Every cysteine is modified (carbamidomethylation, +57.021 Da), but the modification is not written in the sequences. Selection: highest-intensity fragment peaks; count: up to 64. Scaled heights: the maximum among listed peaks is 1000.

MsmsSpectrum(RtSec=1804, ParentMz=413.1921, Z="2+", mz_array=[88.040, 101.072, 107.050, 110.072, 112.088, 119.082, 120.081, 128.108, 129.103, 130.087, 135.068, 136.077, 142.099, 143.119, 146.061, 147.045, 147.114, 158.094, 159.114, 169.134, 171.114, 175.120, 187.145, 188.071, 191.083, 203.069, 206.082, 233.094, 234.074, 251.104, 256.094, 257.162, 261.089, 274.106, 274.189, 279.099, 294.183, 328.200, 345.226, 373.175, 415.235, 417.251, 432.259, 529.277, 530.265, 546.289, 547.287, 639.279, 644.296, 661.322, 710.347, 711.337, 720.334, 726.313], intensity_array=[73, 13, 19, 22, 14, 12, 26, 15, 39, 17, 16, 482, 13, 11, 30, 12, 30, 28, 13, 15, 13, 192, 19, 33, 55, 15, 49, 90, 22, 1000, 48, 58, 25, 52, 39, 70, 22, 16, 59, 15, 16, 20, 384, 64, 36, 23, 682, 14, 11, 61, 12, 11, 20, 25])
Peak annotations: 88.040 a(1), 112.088 immonium R-NH3, 136.077 immonium Y, 143.119 AV-CO internal, 158.094 y(1)-NH3, 171.114 AV internal, 175.120 y(1), 203.069 DS internal, 251.104 a(2), 256.094 DSA-H2O internal, 257.162 y(2)-NH3, 261.089 b(2)-H2O, 274.106 DSA internal, 274.189 y(2), 279.099 b(2), 328.200 y(3)-NH3, 345.226 y(3), 373.175 DSAV internal, 415.235 y(4)-NH3, 432.259 y(4), 529.277 y(5)-H2O, 530.265 y(5)-NH3, 547.287 y(5), 710.347 y(6)
Peptide call: DYDSAVR - 99%
Formula: C34H52N10O14 | Calculated mass: 824.3664 Da | Precursor mass error: +3.9 ppm | Matched intensity: 82% | Bonds covered: 6 of 6 | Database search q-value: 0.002 | Termini: one end was not made by the enzyme | Residues the ladder does not order: none

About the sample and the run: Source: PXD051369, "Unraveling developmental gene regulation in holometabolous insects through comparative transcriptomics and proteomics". Sample organism: Bombyx mori. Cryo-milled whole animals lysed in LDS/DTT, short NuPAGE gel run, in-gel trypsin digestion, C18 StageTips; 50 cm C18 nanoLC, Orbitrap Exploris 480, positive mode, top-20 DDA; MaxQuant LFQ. Experimental condition: material: whole animal; time: egg, freshly laid (white); stage: egg. Proteins were cut into peptides with trypsin. Spectra from Orbitrap Exploris 480, fragmentation method HCD.